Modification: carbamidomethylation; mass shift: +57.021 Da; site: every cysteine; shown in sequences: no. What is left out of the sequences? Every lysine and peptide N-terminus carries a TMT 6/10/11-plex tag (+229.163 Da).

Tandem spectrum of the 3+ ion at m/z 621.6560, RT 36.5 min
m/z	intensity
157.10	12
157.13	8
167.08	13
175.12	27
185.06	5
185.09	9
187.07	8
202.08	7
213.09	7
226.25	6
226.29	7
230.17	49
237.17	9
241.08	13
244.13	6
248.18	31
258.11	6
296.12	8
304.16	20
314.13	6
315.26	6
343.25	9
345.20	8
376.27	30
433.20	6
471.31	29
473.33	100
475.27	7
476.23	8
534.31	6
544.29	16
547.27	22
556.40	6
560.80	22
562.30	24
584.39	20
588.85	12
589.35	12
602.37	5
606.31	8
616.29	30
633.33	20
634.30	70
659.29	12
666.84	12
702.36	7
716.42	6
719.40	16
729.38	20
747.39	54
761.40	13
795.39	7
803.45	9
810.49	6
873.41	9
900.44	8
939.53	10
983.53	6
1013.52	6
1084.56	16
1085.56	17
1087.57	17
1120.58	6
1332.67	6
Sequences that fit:
1) DMASLPSESNEPK, probability 0.99
PTMs: only the fixed ones
Elemental formula: C73[13C]8H133N17[15N]2O28S
Calculated monoisotopic mass: 1861.9497 Da
Precursor mass error: -1.9 ppm
Share of listed intensity explained: 46%
Cleavages seen: 10 of 12
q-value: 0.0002
Stretches of unproven order: P6-E8
Matched peaks: 473.33 -> y2 | 634.30 -> b4 | 747.39 -> b5 | 230.17 -> intact tag | 616.29 -> b4-H2O | 376.27 -> y1 | 547.27 -> b3 | 729.38 -> b5-H2O | 719.40 -> a5 | 803.45 -> y5 | 237.17 -> y2++ | 476.23 -> b2 | 296.12 -> internal PSE-H2O | 606.31 -> a4 | 345.20 -> b1 | 716.42 -> y4 | 314.13 -> internal PSE | 602.37 -> y3

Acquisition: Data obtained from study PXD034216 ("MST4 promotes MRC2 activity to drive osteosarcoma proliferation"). The sample derives from Homo sapiens. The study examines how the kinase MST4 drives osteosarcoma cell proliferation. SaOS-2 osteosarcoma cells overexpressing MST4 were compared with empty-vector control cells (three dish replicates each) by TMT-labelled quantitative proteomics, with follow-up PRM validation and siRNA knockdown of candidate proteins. The sample: strain: SaOS-2; material: osteosarcoma cells; tmt mix: MST4 overexpression and empty vector control, three replicates each. Enzyme used for proteolysis: trypsin. Fragment spectra were generated by HCD and measured on Orbitrap Fusion.